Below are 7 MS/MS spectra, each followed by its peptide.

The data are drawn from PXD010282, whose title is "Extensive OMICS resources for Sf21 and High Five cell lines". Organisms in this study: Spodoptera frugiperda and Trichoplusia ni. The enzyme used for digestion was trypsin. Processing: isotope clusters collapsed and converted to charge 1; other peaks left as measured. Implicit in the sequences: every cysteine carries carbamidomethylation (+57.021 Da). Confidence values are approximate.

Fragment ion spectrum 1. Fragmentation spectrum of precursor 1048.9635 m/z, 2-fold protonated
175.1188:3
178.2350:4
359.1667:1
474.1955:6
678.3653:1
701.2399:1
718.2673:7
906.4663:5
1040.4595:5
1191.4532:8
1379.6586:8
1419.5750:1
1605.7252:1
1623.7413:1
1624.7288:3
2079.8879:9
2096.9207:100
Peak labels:
* 175.1188 = y1
* 678.3653 = y5
* 906.4663 = y7
* 1379.6586 = y11
* 1623.7413 = y13
* 359.1667 = b3
* 474.1955 = b4
* 718.2673 = b6
* 1191.4532 = b10
* 1419.5750 = b12
* 1605.7252 = y13-H2O
* 701.2399 = b6-NH3
* 1040.4595 = prec-NH3^2
* 2096.9207 = prec
Best candidate: RSDDEDIMNDVEFLNER - fairly high
Organism: Trichoplusia ni

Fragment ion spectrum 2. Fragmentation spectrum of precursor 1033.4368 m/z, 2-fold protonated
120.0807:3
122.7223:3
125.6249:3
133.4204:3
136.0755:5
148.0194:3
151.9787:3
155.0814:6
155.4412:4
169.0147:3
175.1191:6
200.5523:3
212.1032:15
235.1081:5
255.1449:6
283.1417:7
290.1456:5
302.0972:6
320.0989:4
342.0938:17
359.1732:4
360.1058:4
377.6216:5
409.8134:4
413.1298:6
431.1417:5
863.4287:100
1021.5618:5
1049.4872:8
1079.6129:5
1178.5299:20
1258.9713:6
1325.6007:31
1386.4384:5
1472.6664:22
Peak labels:
* 175.1191 = y1
* 290.1456 = y2
* 863.4287 = y7
* 1049.4872 = y9
* 1178.5299 = y10
* 1325.6007 = y11
* 1472.6664 = y12
* 360.1058 = b3
* 431.1417 = b4
* 342.0938 = b3-H2O
* 413.1298 = b4-H2O
* 235.1081 = int(AY)
* 302.0972 = int(DDA)
* 120.0807 = immonium F
* 136.0755 = immonium Y
Best candidate: EDDAYFFEADPTVFEDR - high
Organism: Trichoplusia ni

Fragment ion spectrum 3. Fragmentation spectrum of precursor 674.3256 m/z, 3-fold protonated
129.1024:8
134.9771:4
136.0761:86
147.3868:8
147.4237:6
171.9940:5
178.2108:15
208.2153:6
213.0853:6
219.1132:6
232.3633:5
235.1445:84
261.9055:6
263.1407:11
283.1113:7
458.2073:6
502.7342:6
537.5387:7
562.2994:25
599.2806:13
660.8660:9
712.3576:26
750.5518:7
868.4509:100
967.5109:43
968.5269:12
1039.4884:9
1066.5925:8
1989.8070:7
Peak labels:
* 599.2806 = y5
* 712.3576 = y6
* 868.4509 = y8
* 967.5109 = y9
* 1066.5925 = y10
* 263.1407 = b2
* 129.1024 = y1-H2O
* 235.1445 = a2
* 136.0761 = immonium Y
Best candidate: YVYDENGNVVGVIEHGEK - fairly high
Organism: Trichoplusia ni

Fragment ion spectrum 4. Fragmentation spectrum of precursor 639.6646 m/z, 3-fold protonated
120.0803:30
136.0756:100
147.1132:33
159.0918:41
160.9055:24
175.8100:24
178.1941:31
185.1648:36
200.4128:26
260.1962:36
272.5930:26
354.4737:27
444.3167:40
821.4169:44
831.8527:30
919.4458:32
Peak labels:
* 147.1132 = y1
* 260.1962 = y2
* 444.3167 = y4
* 821.4169 = b8
* 185.1648 = a2
* 136.0756 = immonium Y
Best candidate: VLDHIGADYDNIM[Oxidation]ALLK - fairly high
Organism: Trichoplusia ni

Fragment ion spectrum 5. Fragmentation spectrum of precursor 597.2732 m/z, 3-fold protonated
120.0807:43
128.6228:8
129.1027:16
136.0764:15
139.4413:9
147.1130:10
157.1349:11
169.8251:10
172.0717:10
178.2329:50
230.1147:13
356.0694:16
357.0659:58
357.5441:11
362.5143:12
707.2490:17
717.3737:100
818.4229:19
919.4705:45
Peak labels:
* 147.1130 = y1
* 717.3737 = y6
* 818.4229 = y7
* 919.4705 = y8
* 172.0717 = b2
* 129.1027 = y1-H2O
* 707.2490 = b6-NH3
* 230.1147 = int(TQ)
* 120.0807 = immonium F
* 136.0764 = immonium Y
Best candidate: NGCTQYFTTPESEKK - fairly high
Organism: Trichoplusia ni

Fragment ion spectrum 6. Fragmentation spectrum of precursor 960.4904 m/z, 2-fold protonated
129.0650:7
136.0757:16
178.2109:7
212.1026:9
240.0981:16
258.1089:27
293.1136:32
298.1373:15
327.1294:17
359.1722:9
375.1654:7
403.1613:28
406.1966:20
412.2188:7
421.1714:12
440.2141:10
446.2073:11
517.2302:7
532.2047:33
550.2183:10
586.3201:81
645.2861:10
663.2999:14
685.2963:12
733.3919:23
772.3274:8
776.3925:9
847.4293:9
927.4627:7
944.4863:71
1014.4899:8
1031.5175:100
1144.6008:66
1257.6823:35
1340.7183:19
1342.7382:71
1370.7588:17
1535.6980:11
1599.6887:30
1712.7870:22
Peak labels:
* 586.3201 = y5
* 733.3919 = y6
* 847.4293 = y7
* 944.4863 = y8
* 1031.5175 = y9
* 1144.6008 = y10
* 1257.6823 = y11
* 1370.7588 = y12
* 258.1089 = b2
* 421.1714 = b3
* 550.2183 = b4
* 663.2999 = b5
* 776.3925 = b6
* 927.4627 = y8-NH3
* 1014.4899 = y9-NH3
* 240.0981 = b2-H2O
* 403.1613 = b3-H2O
* 532.2047 = b4-H2O
* 645.2861 = b5-H2O
* 212.1026 = int(PN)
* 293.1136 = int(YE)
* 327.1294 = int(PND)
* 359.1722 = int(PNF)
* 406.1966 = int(YEL)
* 412.2188 = int(ISPN)
* 440.2141 = int(PNDI)
* 446.2073 = int(SPNF)
* 685.2963 = int(PNFPND)
* 136.0757 = immonium Y
Best candidate: EQYELLISPNFPNDIK - high

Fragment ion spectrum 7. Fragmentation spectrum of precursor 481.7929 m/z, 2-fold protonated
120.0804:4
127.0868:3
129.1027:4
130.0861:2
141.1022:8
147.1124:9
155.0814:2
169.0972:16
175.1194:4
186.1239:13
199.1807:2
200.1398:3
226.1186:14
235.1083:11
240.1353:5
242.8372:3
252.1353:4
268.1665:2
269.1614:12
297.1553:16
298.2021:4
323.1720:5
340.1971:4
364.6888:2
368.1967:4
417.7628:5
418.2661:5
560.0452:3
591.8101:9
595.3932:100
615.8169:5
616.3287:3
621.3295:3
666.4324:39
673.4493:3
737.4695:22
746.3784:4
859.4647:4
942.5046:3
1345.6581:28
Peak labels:
* 175.1194 = y1
* 595.3932 = y5
* 298.2021 = y5^2
* 666.4324 = y6
* 737.4695 = y7
* 417.7628 = y8^2
* 226.1186 = b3
* 297.1553 = b4
* 368.1967 = b5
* 269.1614 = a4
* 340.1971 = a5
* 127.0868 = int(GP-CO)
* 141.1022 = int(PA-CO)
* 155.0814 = int(GP)
* 169.0972 = int(PA)
* 240.1353 = int(PAA)
Best candidate: AGPAAPPLLR - high
Organism: Trichoplusia ni